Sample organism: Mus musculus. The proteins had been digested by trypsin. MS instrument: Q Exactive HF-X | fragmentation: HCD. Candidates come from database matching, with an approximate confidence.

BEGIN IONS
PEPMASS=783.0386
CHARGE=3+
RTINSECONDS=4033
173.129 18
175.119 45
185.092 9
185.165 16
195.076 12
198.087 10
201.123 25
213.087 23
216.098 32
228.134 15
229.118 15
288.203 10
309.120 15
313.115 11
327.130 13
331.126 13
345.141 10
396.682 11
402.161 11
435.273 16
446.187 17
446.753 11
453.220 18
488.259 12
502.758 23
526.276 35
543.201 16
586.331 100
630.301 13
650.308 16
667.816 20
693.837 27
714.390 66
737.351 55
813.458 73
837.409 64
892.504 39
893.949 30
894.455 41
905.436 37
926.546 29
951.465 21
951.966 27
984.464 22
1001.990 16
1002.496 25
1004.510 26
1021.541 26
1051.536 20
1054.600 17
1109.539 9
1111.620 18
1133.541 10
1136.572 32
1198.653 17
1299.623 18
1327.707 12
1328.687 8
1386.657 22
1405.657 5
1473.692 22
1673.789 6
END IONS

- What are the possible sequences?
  {"[Acetyl]-STNTDLSLSSYDEGQGSKFIR": "high, 99%"}

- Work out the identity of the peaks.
  * 173.129 = LS-CO internal
* 175.119 = y1
* 198.087 = TN-H2O internal
* 201.123 = LS internal
* 213.087 = b2-H2O
* 216.098 = TN internal
* 229.118 = DL internal
* 288.203 = y2
* 313.115 = NTD-H2O internal
* 327.130 = b3-H2O
* 331.126 = NTD internal
* 345.141 = b3
* 435.273 = y3
* 446.187 = b4
* 446.753 = y8²⁺
* 502.758 = y9-NH3²⁺
* 543.201 = b5-H2O
* 650.308 = y11²⁺
* 693.837 = y12²⁺
* 737.351 = y13²⁺
* 837.409 = y15²⁺
* 892.504 = y8
* 893.949 = y16²⁺
* 894.455 = y16²⁺ isotope
* 951.465 = y17²⁺
* 951.966 = y17²⁺ isotope
* 1001.990 = y18²⁺
* 1002.496 = y18²⁺ isotope
* 1004.510 = y9-NH3
* 1021.541 = y9
* 1109.539 = y20²⁺
* 1136.572 = y10
* 1299.623 = y11
* 1386.657 = y12
* 1473.692 = y13
* 1673.789 = y15

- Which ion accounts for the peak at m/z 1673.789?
  That peak, m/z 1673.789, is y15: the last 15 residues (SLSSYDEGQGSKFIR), charge 1+.

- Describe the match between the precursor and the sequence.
  By calculation the m/z is 783.0398, which means an error of -1.5 ppm.

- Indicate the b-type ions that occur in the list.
  b3 and b4.